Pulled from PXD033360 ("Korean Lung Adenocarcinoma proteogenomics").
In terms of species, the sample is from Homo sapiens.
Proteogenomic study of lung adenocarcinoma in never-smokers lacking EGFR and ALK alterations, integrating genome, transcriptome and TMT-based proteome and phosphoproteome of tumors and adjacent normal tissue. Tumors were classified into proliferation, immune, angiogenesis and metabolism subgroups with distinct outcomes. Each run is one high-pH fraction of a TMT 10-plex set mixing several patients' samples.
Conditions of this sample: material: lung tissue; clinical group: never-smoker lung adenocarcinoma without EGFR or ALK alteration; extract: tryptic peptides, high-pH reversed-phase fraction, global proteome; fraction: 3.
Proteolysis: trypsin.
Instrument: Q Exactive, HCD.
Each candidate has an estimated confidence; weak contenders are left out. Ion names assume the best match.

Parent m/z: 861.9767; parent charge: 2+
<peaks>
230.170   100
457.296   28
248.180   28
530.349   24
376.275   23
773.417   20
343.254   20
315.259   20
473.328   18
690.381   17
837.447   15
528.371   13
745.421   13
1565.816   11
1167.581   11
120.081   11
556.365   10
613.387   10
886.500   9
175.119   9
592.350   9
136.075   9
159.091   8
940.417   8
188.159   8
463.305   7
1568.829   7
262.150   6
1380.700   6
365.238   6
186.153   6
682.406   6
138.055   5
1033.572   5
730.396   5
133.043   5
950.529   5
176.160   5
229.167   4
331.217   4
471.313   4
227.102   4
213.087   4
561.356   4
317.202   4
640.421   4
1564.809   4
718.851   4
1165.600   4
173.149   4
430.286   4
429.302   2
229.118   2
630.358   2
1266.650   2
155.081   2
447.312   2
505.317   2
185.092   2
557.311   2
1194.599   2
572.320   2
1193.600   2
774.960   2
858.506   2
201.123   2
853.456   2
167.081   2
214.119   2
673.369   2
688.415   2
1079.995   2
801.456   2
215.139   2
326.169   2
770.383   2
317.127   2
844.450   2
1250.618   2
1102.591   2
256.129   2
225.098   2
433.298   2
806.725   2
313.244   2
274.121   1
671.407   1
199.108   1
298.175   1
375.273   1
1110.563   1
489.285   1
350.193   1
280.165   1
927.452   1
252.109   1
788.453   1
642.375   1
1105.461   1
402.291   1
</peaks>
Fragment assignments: 376.275 (y1), 473.328 (y2), 530.349 (y3), 690.381 (y4), 837.447 (y5), 950.529 (y6), 1110.563 (y7), 1167.581 (y8), 1266.650 (y9), 1380.700 (y10), 343.254 (b1), 457.296 (b2), 556.365 (b3), 613.387 (b4), 773.417 (b5), 886.500 (b6), 1033.572 (b7), 1193.600 (b8), 1250.618 (b9), 315.259 (a1), 429.302 (a2), 528.371 (a3), 745.421 (a5), 858.506 (a6), 1165.600 (a8), 853.456 (prec-NH3²⁺), 155.081 (internal GP), 214.119 (internal NV), 274.121 (internal C(+57.02)I), 317.127 (internal VGC(+57.02)), 120.081 (imm(F)), 133.043 (imm(C(cam))), 230.170 (tag ion), 1194.599 (b8 iso1)
Proposed peptide: (+229.16)-INVGC(+57.02)IFC(+57.02)GPK(+229.16)
Conf.: 0.99
Elemental formula: C71[13C]8H129N17[15N]2O19S2; Precursor mass error: +1.5 ppm; Cleavages seen: 10 of 10; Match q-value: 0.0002; From protein: HBS1-like protein (HBS1L, Q9Y450); Protein's organism: Homo sapiens; Precursor neutral mass: 1721.939 Da